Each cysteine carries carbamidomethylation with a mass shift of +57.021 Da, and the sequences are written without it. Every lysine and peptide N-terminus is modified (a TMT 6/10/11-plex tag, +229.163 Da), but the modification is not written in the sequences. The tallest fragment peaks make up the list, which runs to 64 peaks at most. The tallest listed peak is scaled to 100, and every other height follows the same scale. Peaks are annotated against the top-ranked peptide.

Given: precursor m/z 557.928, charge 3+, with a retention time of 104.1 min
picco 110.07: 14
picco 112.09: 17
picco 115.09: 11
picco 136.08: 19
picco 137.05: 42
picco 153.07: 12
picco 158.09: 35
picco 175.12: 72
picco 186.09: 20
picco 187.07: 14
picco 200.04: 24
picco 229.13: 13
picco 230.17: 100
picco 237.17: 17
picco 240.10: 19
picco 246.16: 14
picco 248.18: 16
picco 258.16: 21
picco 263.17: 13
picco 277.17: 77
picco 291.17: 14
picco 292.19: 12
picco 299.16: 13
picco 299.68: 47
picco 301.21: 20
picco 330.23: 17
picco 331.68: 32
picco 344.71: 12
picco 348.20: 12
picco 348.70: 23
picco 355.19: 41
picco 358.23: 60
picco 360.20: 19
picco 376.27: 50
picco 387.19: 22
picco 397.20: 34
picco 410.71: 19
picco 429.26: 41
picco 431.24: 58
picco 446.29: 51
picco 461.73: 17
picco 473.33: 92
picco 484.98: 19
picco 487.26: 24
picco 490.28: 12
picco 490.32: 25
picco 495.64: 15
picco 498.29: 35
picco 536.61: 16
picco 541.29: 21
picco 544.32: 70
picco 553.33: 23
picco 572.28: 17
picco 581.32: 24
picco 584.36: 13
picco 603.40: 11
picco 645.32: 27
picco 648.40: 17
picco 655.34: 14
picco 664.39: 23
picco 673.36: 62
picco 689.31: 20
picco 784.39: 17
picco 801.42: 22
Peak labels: 112.09 immonium R-NH3; 158.09 y1-NH3; 175.12 y1; 229.13 y2-NH3; 230.17 whole tag; 246.16 y2; 330.23 a1; 358.23 b1; 360.20 y3; 429.26 b2; 431.24 y4; 498.29 b3-H3PO4; 544.32 y5; 645.32 b4-H3PO4; 673.36 y6; 784.39 y7-NH3; 801.42 y7
Ranked matches: {"QAS(ph)M(ox)QQELANAR": 0.99}
Chemical formula: C61[13C]4H112N20[15N]O26PS; Theoretical neutral mass: 1670.7650 Da

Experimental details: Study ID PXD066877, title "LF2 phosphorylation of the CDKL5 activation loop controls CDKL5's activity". The biological material was derived from Chlamydomonas reinhardtii. Sample details: method: TMT 6-plex, Q Exactive Plus. Digestion: trypsin. How were the ions fragmented? By HCD.